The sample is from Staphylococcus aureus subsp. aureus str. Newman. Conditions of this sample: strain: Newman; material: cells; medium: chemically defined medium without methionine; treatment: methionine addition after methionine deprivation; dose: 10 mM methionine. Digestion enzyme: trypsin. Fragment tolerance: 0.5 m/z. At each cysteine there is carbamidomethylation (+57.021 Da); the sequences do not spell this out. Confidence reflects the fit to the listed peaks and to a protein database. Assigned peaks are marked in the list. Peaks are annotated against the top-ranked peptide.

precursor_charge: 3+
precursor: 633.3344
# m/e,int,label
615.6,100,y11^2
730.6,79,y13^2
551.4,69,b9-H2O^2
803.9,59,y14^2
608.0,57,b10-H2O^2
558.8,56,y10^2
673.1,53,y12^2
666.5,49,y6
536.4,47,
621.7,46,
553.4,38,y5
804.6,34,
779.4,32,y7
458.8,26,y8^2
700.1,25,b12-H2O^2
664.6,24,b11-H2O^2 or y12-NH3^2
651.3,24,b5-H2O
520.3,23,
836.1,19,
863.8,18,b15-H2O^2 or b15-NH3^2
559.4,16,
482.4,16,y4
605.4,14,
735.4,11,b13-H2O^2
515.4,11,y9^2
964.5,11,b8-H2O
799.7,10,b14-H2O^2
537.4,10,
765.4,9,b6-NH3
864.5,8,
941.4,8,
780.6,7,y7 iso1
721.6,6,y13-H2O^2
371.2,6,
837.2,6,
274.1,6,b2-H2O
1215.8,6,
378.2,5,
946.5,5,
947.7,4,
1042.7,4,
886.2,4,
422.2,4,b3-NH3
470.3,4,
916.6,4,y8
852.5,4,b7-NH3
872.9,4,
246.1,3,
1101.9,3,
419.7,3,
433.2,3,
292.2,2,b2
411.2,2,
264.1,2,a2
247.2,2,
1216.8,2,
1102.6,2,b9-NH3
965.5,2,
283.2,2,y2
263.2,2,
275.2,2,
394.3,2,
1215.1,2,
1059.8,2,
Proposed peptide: QYFDDLSLHIIAAQQK[Label:13C(6)15N(2)] 99%
Error: -0.6 ppm
Intensity explained: 73%
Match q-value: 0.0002
Protein match: TelA-like protein SAV1406 (SAV1406, P60107)
Residues: 167-182
Species: Staphylococcus aureus
Order not shown by the fragments: Q1-Y2, A13-Q14, Q15-K16